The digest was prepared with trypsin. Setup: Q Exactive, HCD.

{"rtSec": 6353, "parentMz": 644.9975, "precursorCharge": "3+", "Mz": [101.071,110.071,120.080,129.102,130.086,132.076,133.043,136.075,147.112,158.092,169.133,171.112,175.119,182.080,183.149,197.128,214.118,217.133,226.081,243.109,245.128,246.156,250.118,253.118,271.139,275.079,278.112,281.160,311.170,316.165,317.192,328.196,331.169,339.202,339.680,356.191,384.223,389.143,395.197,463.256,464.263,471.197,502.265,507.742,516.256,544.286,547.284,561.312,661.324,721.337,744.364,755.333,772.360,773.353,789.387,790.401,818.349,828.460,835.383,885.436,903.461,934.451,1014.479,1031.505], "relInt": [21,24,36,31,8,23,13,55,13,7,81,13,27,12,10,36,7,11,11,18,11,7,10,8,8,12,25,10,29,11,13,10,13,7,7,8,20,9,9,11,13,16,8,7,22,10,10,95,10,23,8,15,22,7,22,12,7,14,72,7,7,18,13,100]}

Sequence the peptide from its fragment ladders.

Charge 3+ and m/z 644.9975 put the neutral mass of the precursor at 1931.971 Da.

y ladder from the C-terminus, baseline water + proton = 19.018:
y1 175.119: +156.101 = R
y2 246.156: +71.037 = A
y3 317.192: +71.036 = A
y4 464.263: +147.071 = F
y5 561.312: +97.049 = P
y6 721.337: +160.025 = C(+57.02)
y7 835.383: +114.046 = N
y8 934.451: +99.068 = V
y9 1031.505: +97.054 = P
Beyond the last y ion, up to the whole peptide (MH+): 901.47 = an unassigned stretch

b ladder as read from the N-terminus, with a proton (1.007) as the base:
b2 171.112: +170.105 = a gap, perhaps A + V, or G + L/I
b4 384.223: +213.111 = a gap, perhaps G + R, or N + V
b5 547.284: +163.061 = Y
b6 661.324: +114.040 = N
b7 789.387: +128.063 = Q

Given the precursor mass, the b ion at 789.387 and the y ion at 1031.505 break bonds that are 113.09 apart: L/I

Result: {170.105}{213.111}YNQLPVNC[Carbamidomethyl]PFAAR, incomplete where a mass is shown. L stands for leucine or isoleucine, which have the same mass.

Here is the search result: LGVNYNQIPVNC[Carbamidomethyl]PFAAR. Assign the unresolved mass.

170.105: LG, 170.106 by calculation
213.111: VN, 213.111 by calculation
The peptide's calculated mass is 1931.968 Da.

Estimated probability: 99%
Fragment assignments:
imm(Q): 101.071
imm(F): 120.080
imm(C(cam)): 133.043
imm(Y): 136.075
y(1)-NH3: 158.092
int(PV-CO): 169.133
b(2): 171.112
y(1): 175.119
int(PV): 197.128
int(VN): 214.118
int(PF-CO): 217.133
int(NQ): 243.109
int(PF): 245.128
y(2): 246.156
int(NY-CO): 250.118
int(GVN): 271.139
int(NC[Carbamidomethyl]): 275.079
int(NY): 278.112
y(5)++: 281.160
int(PVN): 311.170
int(PFA): 316.165
y(3): 317.192
int(QIP): 339.202
int(NQI): 356.191
b(4): 384.223
y(4): 464.263
int(PVNC[Carbamidomethyl]): 471.197
y(9)-NH3++: 507.742
y(9)++: 516.256
y(5)-NH3: 544.286
b(5): 547.284
y(5): 561.312
b(6): 661.324
y(6): 721.337
b(7)-NH3: 772.360
b(7): 789.387
y(7)-NH3: 818.349
y(7): 835.383
b(8)-NH3: 885.436
y(8): 934.451
y(9)-NH3: 1014.479
y(9): 1031.505